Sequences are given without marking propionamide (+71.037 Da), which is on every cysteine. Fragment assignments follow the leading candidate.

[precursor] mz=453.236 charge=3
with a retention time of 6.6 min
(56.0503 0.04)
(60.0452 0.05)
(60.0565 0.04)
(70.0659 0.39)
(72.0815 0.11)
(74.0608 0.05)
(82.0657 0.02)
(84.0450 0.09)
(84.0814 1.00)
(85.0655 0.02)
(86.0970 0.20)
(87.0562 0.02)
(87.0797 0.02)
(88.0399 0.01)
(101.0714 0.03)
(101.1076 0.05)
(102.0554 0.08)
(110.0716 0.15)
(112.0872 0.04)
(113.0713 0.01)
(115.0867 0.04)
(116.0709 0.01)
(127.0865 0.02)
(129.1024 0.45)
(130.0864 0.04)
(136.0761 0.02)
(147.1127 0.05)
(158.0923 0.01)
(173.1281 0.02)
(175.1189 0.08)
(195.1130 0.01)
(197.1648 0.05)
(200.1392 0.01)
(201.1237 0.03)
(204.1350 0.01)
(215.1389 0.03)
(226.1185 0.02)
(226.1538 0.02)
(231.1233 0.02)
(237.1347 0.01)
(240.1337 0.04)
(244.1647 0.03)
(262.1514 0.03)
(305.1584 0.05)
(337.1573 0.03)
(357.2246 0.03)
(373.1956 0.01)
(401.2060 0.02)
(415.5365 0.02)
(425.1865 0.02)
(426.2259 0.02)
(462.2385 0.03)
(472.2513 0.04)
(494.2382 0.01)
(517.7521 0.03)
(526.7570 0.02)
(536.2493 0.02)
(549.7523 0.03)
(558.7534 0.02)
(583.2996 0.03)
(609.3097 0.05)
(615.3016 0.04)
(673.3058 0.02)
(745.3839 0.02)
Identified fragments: 175.1189 (y_1), 536.2493 (y_4), 673.3058 (y_5), 337.1573 (y_5^2), 401.2060 (y_6^2), 494.2382 (y_8^2), 558.7534 (y_9^2), 615.3016 (y_10^2), 158.0923 (y_1-NH3), 357.2246 (y_3-CH4SO), 472.2513 (y_4-CH4SO), 609.3097 (y_5-CH4SO), 305.1584 (y_5-CH4SO^2), 462.2385 (y_8-CH4SO^2), 526.7570 (y_9-CH4SO^2), 549.7523 (y_9-H2O^2), 583.2996 (y_10-CH4SO^2), 101.1076 (a_1), 72.0815 (imm(V)), 84.0450 (imm(E-H2O)), 84.0814 (imm(K-NH3)), 86.0970 (imm(L/I)), 88.0399 (imm(D)), 102.0554 (imm(E)), 110.0716 (imm(H)), 112.0872 (imm(R-NH3))
Sequences that fit:
1) KIEGEKHDM(ox)VR (confidence 0.99)
Matched intensity: 56%
Taxon: Homo sapiens
Precursor neutral mass: 1356.686 Da

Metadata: Species: Homo sapiens. Proteins were separated by SDS-PAGE, and the band at the HDSP molecular weight or the anti-Flag immunoprecipitates were digested in-gel with trypsin. Analysis was nano-LC-MS/MS on a Q Exactive with a Mascot search against UniProt human. Proteins were subjected to digestion with trypsin. These are HCD spectra acquired on Q Exactive HF.